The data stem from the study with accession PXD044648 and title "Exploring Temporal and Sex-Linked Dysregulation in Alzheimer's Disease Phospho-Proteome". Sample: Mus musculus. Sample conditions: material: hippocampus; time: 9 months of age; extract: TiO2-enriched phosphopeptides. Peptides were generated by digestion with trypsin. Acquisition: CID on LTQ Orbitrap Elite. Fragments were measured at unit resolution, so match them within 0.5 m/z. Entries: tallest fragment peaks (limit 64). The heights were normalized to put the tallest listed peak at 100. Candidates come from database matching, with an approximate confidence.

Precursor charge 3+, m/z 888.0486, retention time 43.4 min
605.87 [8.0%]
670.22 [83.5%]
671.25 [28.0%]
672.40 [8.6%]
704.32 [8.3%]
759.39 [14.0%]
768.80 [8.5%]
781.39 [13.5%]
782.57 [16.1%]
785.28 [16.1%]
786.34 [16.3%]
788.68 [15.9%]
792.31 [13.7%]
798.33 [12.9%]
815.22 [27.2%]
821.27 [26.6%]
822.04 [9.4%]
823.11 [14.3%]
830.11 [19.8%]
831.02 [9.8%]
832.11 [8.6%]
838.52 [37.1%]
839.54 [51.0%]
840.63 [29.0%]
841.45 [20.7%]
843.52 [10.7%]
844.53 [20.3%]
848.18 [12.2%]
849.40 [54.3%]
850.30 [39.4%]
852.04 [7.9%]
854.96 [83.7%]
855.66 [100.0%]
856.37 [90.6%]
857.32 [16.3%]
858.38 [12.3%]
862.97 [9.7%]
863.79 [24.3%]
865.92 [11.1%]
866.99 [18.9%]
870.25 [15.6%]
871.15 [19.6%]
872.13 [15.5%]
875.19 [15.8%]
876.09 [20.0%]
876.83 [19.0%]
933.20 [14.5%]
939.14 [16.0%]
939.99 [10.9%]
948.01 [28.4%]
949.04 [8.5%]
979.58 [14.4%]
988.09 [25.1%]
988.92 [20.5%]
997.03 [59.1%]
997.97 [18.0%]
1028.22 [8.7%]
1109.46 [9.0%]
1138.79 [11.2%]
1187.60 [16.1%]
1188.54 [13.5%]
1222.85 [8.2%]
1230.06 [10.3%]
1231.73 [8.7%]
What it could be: {"SNSPENRVPTQQS(+79.97)EDDQPPEEAK": "leaning", "SNSPENRVPT(+79.97)QQSEDDQPPEEAK": "doubtful"}
Too few site-determining ions to place the modification firmly.
Protein match: 480-kDa ankyrinG (Ank3, W6PPR4)
Location: 2660-2682
Precursor neutral mass: 2661.124 Da
What each peak is, assuming the first: 670.22 [y6] | 798.33 [y7] | 1187.60 [y20++] | 785.28 [b7] | 605.87 [b11++] | 933.20 [b16++] | 997.03 [b17++] | 704.32 [b13-H3PO4++] | 948.01 [b17-H3PO4++] | 1109.46 [b20-H3PO4++] | 855.66 [prec-H3PO4+++] | 671.25 [y6 M+1]